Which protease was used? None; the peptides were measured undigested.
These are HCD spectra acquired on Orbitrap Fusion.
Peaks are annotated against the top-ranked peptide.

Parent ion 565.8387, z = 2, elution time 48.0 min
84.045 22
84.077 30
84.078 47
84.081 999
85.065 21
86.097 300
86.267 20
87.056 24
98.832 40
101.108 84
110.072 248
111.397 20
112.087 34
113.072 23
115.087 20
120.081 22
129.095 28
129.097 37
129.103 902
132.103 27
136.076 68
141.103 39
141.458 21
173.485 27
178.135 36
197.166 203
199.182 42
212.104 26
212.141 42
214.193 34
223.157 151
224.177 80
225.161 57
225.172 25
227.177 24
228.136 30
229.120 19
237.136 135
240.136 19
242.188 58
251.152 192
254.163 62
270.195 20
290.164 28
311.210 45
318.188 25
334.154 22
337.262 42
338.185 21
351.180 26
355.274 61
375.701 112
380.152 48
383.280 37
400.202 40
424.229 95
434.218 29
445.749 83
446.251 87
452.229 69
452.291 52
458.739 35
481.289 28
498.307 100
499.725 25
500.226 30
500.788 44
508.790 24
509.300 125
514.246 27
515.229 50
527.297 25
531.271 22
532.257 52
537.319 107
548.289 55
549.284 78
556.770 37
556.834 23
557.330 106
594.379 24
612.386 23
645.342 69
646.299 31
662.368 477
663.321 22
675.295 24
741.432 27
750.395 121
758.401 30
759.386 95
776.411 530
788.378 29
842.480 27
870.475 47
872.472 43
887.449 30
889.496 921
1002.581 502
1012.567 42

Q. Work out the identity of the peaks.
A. {"132.103": "y1", "662.368": "y5", "776.411": "y6", "889.496": "y7", "1002.581": "y8", "242.188": "b2", "355.274": "b3", "228.136": "y2-18", "229.120": "y2-17", "548.289": "y4-17", "645.342": "y5-17", "759.386": "y6-17", "872.472": "y7-17", "224.177": "b2-18", "225.161": "b2-17", "337.262": "b3-18", "452.291": "b4-17", "101.108": "a1", "214.193": "a2", "556.834": "precursor-18^2", "557.330": "precursor-17^2", "434.218": "int. RYN", "481.289": "int. LNPR", "531.271": "int. NPRY", "84.081": "K-17 immonium", "86.097": "L/I immonium", "87.056": "N immonium", "112.087": "R-17 immonium", "136.076": "Y immonium"}

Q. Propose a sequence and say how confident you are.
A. KLLNPRYNL (very high, 99%)

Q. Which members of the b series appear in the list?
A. b2 and b3.